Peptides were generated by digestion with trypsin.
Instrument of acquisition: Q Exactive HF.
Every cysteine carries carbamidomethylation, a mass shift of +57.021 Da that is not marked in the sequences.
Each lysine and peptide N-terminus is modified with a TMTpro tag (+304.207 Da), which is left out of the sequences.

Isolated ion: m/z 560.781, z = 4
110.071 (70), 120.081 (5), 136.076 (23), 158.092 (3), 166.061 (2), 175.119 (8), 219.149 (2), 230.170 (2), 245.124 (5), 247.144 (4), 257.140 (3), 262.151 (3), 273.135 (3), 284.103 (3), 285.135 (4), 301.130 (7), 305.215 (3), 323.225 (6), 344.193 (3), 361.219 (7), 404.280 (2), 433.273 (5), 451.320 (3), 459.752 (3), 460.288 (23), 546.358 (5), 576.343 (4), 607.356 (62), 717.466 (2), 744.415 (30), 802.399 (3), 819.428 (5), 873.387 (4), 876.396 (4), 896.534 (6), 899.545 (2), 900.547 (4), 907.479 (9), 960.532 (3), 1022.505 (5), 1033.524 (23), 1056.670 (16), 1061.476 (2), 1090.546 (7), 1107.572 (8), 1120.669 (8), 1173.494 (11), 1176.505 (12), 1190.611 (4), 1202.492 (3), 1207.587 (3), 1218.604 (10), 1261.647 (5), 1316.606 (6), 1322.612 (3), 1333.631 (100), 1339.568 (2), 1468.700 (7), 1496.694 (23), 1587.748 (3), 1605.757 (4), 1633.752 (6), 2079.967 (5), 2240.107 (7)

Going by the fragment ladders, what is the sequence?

The neutral mass is 2239.095 Da for the 4+ precursor at m/z 560.781.

We read the y series from the C-terminus, starting from water plus a proton (19.018):
y1 175.119: +156.101 = R
y2 262.151: +87.032 = S
y3 361.219: +99.068 = V
y4 460.288: +99.069 = V
y5 607.356: +147.068 = F
y6 744.415: +137.059 = H
y7 907.479: +163.064 = Y
y8 1022.505: +115.026 = D
y10 1207.587: +185.082 = possibly A + N, or G + Q
y11 1322.612: +115.025 = D
Step from the last y ion to MH+: 917.49 = unidentified residues

We read the b series from the N-terminus, starting from a proton (1.007):
b2 576.343: +575.336 = possibly D + R, after taking off the terminal +304.21
b4 819.428: +243.085 = possibly D + Q, or E + N, or G + W
b6 1033.524: +214.096 = possibly D + V
b7 1090.546: +57.022 = G
b8 1218.604: +128.058 = Q
b9 1333.631: +115.027 = D
b10 1496.694: +163.063 = Y
b11 1633.752: +137.058 = H

The complement of y 1322.612 lies 99.07 from b 819.428: V

These singly charged ions give only part of the sequence: (575.336 Da)(243.085 Da)VDGQDYHFVVSR.

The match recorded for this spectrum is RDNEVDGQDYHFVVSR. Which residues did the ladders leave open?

[TMTpro]-RD accounts for the 575.336 gap (calc. 575.335).
NE accounts for the 243.085 gap (calc. 243.086).
Peptide mass: 2239.094 Da (calculated).

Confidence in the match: high, 99%
Matched peaks:
immonium H: 110.071
immonium F: 120.081
immonium Y: 136.076
y1-NH3: 158.092
y1: 175.119
int FV-CO: 219.149
y2-NH3: 245.124
int FV: 247.144
int HF-CO: 257.140
y2: 262.151
int YH-CO: 273.135
int HF: 285.135
int YH: 301.130
intact tag: 305.215
y3-NH3: 344.193
y3: 361.219
b5²⁺: 459.752
y4: 460.288
b2: 576.343
y5: 607.356
y6: 744.415
b4-NH3: 802.399
b4: 819.428
y7: 907.479
y8: 1022.505
b6: 1033.524
b7: 1090.546
a8: 1190.611
y10: 1207.587
b8: 1218.604
b9-NH3: 1316.606
y11: 1322.612
b9: 1333.631
a10: 1468.700
b10: 1496.694
a11: 1605.757
b11: 1633.752
prec: 2240.107